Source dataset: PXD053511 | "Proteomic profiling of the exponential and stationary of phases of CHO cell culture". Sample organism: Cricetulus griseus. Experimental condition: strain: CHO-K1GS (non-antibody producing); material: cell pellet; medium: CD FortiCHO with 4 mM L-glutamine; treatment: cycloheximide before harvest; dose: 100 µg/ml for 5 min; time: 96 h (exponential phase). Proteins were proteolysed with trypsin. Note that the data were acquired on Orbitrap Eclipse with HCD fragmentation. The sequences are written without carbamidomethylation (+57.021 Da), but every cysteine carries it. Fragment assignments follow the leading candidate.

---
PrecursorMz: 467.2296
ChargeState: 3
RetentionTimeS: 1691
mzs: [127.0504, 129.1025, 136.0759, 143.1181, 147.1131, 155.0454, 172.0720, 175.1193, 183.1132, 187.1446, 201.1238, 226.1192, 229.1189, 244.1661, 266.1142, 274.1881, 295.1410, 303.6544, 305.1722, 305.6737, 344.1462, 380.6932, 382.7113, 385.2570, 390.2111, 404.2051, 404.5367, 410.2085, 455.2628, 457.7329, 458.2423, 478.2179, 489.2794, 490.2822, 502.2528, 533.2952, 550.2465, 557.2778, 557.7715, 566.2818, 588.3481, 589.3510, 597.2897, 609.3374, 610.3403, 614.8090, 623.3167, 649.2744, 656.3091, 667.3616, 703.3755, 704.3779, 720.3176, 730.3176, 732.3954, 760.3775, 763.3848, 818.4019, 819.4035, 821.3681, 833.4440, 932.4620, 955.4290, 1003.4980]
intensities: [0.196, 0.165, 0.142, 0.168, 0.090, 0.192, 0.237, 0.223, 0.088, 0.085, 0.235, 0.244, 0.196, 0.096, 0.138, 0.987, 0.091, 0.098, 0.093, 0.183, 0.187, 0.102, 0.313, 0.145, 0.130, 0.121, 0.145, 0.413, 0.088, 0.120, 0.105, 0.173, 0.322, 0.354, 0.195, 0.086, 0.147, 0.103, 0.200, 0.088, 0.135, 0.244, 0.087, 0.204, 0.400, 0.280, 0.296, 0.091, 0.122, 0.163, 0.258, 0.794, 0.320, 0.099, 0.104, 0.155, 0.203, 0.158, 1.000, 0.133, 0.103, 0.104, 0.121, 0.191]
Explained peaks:
ion	m/z
y2	274.1881
y11^3	410.2085
y5	623.3167
y11^2	614.8090
b2	172.0720
y1	175.1193
y10-17^2	557.7715
y9^2	502.2528
b2-17	155.0454
y9	1003.4980
y6	760.3775
y8-18^2	457.7329
y8	932.4620
y10-18^2	557.2778
y6^2	380.6932
y10^2	566.2818
Possible peptides:
1) GNPQATAHSFDVR: 99%
Monoisotopic mass: 1398.6640 Da
Precursor error: +2.1 ppm
Matched intensity: 29%
Bonds covered: 8 of 12
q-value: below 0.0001
Protein: Protein odr-4 homolog (Odr4, G3GWV8)
Species: Cricetulus griseus
Precursor neutral mass: 1398.667 Da
Stretches of unproven order: G1-N2, T6-A7, S9-D11
Likely also present: IDDVVNTR (2+), giving b2 229.1189, b3 344.1462, y3 390.2111, y4 489.2794, y5 588.3481, y6 703.3755, y7 818.4019